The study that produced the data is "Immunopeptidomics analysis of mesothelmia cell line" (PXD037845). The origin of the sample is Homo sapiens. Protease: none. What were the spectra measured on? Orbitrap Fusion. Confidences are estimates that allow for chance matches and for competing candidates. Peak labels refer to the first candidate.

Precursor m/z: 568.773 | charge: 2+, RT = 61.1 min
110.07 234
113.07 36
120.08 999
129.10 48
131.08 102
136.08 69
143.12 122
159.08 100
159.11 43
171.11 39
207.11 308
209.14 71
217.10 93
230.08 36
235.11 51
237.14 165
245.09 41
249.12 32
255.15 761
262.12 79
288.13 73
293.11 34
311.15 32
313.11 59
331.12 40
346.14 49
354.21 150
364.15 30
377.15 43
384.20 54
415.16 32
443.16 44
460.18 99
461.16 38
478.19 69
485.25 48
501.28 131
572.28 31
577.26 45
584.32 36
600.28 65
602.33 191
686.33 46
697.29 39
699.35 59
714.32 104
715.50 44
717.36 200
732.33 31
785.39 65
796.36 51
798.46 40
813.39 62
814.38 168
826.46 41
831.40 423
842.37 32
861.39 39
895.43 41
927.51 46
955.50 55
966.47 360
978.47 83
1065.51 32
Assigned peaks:
255.15,y_2
354.21,y_3
501.28,y_4
602.33,y_5
717.36,y_6
831.40,y_7
978.47,y_8
1065.51,y_9
159.08,b_2
237.14,y_2-H2O
584.32,y_5-H2O
699.35,y_6-H2O
813.39,y_7-H2O
814.38,y_7-NH3
288.13,b_3-H2O
131.08,a_2
207.11,internal SF-CO
217.10,internal SF-H2O
230.08,internal ND
235.11,internal SF
249.12,internal TF
262.12,internal FN
313.11,internal NDT-H2O
331.12,internal NDT
346.14,internal DTF-H2O
364.15,internal DTF
377.15,internal FND
384.20,internal FVH
478.19,internal FNDT
485.25,internal TFVH
110.07,immonium H
120.08,immonium F
Rank 1: ASFNDTFVHV
Reliability: confident
Modifications: none
Chemical formula: C52H73N13O16
Calculated monoisotopic mass: 1135.5298 Da
Matched intensity: 72%
Bond coverage: 8 of 9
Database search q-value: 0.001
Protein: Small ribosomal subunit protein uS11 (RPS14, P62263)
Protein positions: 35-44
Organism: Homo sapiens
Neutral mass: 1135.531 Da
Order not shown by the fragments: H9-V10